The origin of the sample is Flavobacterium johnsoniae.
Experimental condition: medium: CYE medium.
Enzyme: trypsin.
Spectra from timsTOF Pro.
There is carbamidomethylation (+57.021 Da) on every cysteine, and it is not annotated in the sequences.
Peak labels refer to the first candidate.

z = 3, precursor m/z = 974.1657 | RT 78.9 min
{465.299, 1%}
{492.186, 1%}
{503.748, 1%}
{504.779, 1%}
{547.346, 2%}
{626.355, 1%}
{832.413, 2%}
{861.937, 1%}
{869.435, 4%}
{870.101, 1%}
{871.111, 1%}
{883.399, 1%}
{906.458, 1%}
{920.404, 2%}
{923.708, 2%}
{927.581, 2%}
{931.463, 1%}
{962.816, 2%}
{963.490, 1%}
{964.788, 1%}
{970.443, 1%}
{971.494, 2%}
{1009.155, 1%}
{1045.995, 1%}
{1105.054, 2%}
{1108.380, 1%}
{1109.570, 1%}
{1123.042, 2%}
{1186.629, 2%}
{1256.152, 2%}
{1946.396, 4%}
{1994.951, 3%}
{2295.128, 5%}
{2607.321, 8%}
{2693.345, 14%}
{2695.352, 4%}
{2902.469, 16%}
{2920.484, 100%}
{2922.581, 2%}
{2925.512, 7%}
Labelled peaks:
1109.570: y9
2295.128: y20
2693.345: y24
626.355: b6
906.458: b17^2
1105.054: b20^2 +YFS
2920.484: precursor
Potential peptides:
#1 INSPTLSNAENIIDKSNYFSAFAYLK [0.60]